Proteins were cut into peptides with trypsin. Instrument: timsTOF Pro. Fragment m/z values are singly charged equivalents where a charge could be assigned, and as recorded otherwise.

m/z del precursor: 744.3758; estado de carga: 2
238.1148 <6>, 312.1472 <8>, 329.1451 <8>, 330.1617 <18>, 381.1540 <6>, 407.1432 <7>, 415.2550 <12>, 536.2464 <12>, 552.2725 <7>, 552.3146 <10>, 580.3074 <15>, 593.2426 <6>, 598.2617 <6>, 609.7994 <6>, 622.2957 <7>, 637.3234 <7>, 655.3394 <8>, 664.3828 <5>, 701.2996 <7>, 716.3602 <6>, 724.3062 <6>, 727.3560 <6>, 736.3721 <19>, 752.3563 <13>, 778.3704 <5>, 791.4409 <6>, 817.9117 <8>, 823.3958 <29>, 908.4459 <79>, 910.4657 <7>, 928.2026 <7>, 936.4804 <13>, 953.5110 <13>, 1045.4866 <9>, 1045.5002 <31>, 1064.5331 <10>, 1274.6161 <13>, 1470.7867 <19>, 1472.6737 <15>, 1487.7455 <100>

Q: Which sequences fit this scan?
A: LTDIHGN(deam)ALQYNK
Estimated confidence: 0.99

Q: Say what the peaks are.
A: 330.16: b3, 552.27: y4, 552.31: a5, 580.31: b5, 637.32: b6, 752.36: b7, 823.40: b8, 908.45: y8, 936.48: b9, 1045.50: y9, 1064.53: b10, 1487.75: parent

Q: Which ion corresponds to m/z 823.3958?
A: m/z 823.3958, ion b8, the first 8 residues (LTDIHGNA), charge 1+.